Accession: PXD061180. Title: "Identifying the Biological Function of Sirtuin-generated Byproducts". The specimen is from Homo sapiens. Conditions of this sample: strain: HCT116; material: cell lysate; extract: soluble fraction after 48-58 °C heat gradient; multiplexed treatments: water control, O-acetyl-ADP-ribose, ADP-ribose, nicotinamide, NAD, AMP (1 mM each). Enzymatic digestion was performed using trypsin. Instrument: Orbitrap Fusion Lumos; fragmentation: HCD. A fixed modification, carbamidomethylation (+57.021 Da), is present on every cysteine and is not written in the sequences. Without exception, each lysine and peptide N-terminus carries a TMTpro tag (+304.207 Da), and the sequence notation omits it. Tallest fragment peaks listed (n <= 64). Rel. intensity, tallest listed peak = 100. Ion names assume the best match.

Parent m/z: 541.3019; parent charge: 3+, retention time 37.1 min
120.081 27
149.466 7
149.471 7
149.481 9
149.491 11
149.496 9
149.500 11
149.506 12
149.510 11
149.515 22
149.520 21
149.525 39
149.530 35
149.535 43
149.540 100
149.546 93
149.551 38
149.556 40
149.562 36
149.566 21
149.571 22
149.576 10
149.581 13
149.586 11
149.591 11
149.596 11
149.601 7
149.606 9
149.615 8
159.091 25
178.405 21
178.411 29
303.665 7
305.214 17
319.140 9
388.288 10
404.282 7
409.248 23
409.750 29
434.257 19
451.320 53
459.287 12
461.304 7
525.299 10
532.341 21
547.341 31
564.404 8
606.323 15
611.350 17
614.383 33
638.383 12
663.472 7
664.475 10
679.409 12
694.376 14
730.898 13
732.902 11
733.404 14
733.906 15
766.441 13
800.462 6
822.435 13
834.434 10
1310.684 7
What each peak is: immonium W at 159.091, tag ion at 305.214, b1 at 434.257, y1 at 451.320, b2 at 547.341, y2 at 614.383, b3 at 694.376, y3 at 800.462, b4 at 822.435
Best candidate: ELM[Oxidation]QWYK - high, 99%
Bonds covered: 6 of 6
Protein's organism: Homo sapiens
Measured neutral mass: 1620.884 Da
Order not shown by the fragments: none